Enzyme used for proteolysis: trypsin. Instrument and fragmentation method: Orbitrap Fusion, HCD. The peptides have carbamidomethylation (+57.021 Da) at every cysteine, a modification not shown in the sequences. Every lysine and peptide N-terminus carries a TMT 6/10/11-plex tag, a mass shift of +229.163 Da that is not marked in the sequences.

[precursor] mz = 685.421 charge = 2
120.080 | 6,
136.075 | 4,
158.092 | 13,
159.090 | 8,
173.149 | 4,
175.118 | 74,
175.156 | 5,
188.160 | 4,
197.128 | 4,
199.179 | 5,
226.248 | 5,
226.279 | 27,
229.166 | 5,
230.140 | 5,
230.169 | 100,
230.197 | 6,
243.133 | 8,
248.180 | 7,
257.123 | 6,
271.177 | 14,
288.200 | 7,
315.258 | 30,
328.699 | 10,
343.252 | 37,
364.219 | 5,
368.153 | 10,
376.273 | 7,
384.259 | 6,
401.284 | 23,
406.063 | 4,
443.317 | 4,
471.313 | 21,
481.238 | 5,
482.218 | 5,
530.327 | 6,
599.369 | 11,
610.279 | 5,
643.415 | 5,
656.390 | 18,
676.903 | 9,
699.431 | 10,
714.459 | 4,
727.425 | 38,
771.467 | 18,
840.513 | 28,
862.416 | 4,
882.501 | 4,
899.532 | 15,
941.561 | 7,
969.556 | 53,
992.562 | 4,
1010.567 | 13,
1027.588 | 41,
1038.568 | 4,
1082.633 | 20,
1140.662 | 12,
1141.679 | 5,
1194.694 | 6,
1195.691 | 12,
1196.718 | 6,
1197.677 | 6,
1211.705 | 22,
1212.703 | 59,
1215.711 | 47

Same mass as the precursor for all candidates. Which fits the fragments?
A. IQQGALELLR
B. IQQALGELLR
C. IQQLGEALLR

A

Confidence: 99%
Annotated peaks:
158.092,y1-NH3+
175.118,y1+
230.169,tag ion
243.133,internal-LE
257.123,internal-QQ
271.177,y2-NH3+
288.200,y2+
315.258,a1+
343.252,b1+
384.259,y3-NH3+
401.284,y3+
443.317,a2+
471.313,b2+
530.327,y4+
599.369,b3+
643.415,y5+
656.390,b4+
676.903,prec-NH3++
699.431,a5+
714.459,y6+
727.425,b5+
771.467,y7+
840.513,b6+
882.501,y8-NH3+
899.532,y8+
941.561,a7+
969.556,b7+
1010.567,y9-NH3+
1027.588,y9+
1082.633,b8+